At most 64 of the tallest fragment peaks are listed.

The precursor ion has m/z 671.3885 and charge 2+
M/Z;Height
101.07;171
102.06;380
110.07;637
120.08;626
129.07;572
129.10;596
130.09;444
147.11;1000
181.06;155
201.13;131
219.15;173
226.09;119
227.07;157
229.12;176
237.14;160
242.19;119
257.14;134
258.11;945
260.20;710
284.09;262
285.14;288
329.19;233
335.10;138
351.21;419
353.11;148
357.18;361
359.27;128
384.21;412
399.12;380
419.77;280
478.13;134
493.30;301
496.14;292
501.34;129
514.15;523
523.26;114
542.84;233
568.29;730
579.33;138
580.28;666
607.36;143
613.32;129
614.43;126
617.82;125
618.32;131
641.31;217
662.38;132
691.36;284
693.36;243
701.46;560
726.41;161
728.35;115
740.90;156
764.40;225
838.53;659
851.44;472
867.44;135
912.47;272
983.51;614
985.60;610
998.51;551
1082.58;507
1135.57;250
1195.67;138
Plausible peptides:
  GAEVFHSLAAVLK | 99%
Precursor error: +12.8 ppm | Intensity explained: 64% | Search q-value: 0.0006 | Source protein: Enolase (eno, A0A2R7ZY60) | Position in protein: 182-194 | Organism: Carnobacterium divergens | Termini: one end was not made by the enzyme | Residues the ladder does not order: G1-A2
Fragment annotation: 101.07 -> a_2; 102.06 -> Imm-E; 110.07 -> Imm-H; 120.08 -> Imm-F; 129.07 -> b_2; 129.10 -> y_1-H2O; 130.09 -> y_1-NH3; 147.11 -> y_1; 201.13 -> SL internal; 229.12 -> EV internal; 242.19 -> y_2-H2O; 257.14 -> FH-CO internal; 258.11 -> b_3; 260.20 -> y_2; 285.14 -> FH internal; 329.19 -> a_4; 357.18 -> b_4; 359.27 -> y_3; 384.21 -> VFH internal; 419.77 -> y_8^2; 493.30 -> y_9^2; 501.34 -> y_5; 542.84 -> y_10^2; 607.36 -> y_11^2; 613.32 -> a_6; 614.43 -> y_6; 641.31 -> b_6; 662.38 -> p-H2O^2; 701.46 -> y_7; 728.35 -> b_7; 838.53 -> y_8; 912.47 -> b_9; 983.51 -> b_10; 985.60 -> y_9; 1082.58 -> b_11; 1195.67 -> b_12

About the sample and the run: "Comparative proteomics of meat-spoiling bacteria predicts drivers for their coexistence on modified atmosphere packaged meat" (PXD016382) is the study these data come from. Conditions of this sample: material: bacterial cells; medium: meat simulation medium; time: exponential growth phase. Proteins were cut into peptides with trypsin. Mass spectrometer Q Exactive HF-X, fragmentation HCD.